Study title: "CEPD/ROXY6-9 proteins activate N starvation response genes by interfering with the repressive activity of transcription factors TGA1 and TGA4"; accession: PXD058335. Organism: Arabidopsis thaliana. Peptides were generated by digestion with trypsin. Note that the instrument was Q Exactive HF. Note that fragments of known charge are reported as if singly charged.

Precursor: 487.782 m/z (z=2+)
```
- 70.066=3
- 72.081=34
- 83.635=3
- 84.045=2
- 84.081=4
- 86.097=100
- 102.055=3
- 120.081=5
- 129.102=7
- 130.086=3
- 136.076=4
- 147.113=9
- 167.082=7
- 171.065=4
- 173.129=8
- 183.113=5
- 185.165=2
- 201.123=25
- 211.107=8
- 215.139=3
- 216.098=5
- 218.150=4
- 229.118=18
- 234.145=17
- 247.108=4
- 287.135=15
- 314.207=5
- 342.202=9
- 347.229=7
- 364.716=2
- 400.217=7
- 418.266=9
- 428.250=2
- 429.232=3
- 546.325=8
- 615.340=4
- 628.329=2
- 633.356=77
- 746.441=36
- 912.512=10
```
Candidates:
1. [+27.9949]-TVISQALSK | fair, 65%
2. T[+27.9949]VISQALSK | speculative, 15%
Assigned peaks, assuming the first: L/I immonium 86.097; y6 633.356; y7 746.441; V immonium 72.081; a2 201.123; b2 229.118; y2 234.145; internal-SQA 287.135; y4 418.266; b3 342.202; y1 147.113; b2-H2O 211.107; y5 546.325; internal-ISQA 400.217; y1-H2O 129.102; y3 347.229; a3 314.207; internal-SQ 216.098; y6-H2O 615.340; K-NH3 immonium 84.081; b4 429.232; y1-NH3 130.086; a1 102.055; internal-VISQ 428.250; y7-H2O^2 364.716; b6 628.329; Q-NH3 immonium 84.045